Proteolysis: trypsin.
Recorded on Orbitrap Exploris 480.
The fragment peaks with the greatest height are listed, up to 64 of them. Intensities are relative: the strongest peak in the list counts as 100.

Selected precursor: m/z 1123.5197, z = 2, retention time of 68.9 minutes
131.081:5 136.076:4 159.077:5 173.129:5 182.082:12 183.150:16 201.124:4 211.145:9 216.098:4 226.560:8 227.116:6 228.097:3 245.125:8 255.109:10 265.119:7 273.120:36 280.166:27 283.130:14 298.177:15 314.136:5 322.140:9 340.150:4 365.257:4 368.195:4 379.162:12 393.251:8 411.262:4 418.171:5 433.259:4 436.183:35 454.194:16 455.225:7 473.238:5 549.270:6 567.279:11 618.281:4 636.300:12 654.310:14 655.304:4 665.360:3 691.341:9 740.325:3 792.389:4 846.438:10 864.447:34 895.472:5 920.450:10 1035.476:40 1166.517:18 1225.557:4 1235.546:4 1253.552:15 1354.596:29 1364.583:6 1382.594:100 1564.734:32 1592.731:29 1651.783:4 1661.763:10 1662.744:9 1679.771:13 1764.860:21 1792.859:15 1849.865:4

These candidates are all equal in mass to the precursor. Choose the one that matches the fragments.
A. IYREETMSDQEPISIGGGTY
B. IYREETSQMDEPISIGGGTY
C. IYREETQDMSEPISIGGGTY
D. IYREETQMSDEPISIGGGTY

Answer: C
Counting the matched b and y ions gives 17 for A, 17 for B, 20 for C and 18 for D.

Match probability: 99%
Ions assigned: 131.081 [GT-28 internal], 136.076 [immonium Y], 159.077 [GT internal], 173.129 [IS-28 internal], 182.082 [y1], 183.150 [PI-28 internal], 201.124 [IS internal], 211.145 [PI internal], 216.098 [GGT internal], 265.119 [y2-18], 273.120 [GGGT internal], 280.166 [PIS-18 internal], 283.130 [y2], 298.177 [PIS internal], 314.136 [SEP internal], 322.140 [y3-18], 340.150 [y3], 379.162 [y4-18], 411.262 [PISI internal], 433.259 [b3], 436.183 [y5-18], 454.194 [y5], 549.270 [y6-18], 567.279 [y6], 636.300 [y7-18], 654.310 [y7], 691.341 [b5], 740.325 [b12^2], 792.389 [b6], 846.438 [y9-18], 864.447 [y9], 920.450 [b7], 1035.476 [b8], 1166.517 [b9], 1225.557 [a10], 1235.546 [b10-18], 1253.552 [b10], 1354.596 [a11], 1364.583 [b11-18], 1382.594 [b11], 1564.734 [a13], 1592.731 [b13], 1661.763 [b14-18], 1662.744 [b14-17], 1679.771 [b14], 1764.860 [a15], 1792.859 [b15], 1849.865 [b16]